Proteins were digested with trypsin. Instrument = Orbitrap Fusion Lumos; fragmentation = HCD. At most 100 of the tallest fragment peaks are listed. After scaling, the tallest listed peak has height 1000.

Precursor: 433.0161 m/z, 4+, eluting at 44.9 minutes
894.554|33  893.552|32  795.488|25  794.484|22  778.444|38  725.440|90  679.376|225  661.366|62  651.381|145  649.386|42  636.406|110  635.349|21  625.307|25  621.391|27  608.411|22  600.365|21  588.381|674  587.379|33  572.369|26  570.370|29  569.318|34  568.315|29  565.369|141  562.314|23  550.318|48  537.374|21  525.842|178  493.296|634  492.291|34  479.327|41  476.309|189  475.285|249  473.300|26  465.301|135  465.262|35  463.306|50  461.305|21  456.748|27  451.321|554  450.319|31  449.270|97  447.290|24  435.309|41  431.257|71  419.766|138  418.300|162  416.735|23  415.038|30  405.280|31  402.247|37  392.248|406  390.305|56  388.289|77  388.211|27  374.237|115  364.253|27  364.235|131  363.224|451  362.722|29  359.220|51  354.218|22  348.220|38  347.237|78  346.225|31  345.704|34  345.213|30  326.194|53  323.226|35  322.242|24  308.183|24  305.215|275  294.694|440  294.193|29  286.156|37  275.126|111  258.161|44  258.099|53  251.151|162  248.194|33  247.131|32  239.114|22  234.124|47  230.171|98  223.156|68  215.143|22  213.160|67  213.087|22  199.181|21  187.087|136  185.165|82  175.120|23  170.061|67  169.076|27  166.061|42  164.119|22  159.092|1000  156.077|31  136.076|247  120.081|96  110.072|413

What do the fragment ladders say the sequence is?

With m/z 433.0161 and charge 4+, the precursor has a neutral mass of 1728.035 Da.

y series from the C-terminal end, starting value H2O + H+ (19.018):
y1 451.321: +432.303 = K(+304.21)
y2 588.381: +137.060 = H
y3 725.440: +137.059 = H
From the final y ion to the whole peptide (MH+): 1003.60 = a gap (residues unknown)

b series, read from the N-terminus, starting from a proton (1.007):
b1 392.248: +391.241 = S with the terminal +304.21
b2 493.296: +101.048 = T
b3 679.376: +186.080 = W
b4 778.444: +99.068 = V

Given the precursor mass, the b ion at 778.444 and the y ion at 725.440 break bonds that are 226.17 apart: tentatively L/I + L/I

Reading, N- to C-terminus: [TMTpro]-STWV[226.17 Da]HHK[TMTpro] (unresolved stretches are given as masses).

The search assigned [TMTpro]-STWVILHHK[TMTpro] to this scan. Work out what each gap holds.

226.17 Da is IL, whose residues add up to 226.168.
Total: 1728.033 Da calculated, 1728.035 Da from the precursor.

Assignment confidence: 0.99
Explained peaks: Imm-W = 159.092; y2 = 588.381; b2 = 493.296; y1 = 451.321; y3^2 = 363.224; y2^2 = 294.694; Imm-H = 110.072; b1 = 392.248; cleaved tag = 305.215; b2-18 = 475.285; b3 = 679.376; y5^2 = 476.309; y6^2 = 525.842; internal LH = 251.151; a3 = 651.381; y4^2 = 419.766; a2 = 465.301; internal ILH = 364.235; internal HH = 275.126; y3 = 725.440; internal VI-28 = 185.165; internal LH-28 = 223.156; internal VI = 213.160; b3-18 = 661.366; internal VILH = 463.306; internal WV-28 = 258.161; b4 = 778.444; internal WV = 286.156; internal HH-28 = 247.131; y2-18 = 570.370; a1 = 364.253; internal LHH = 388.211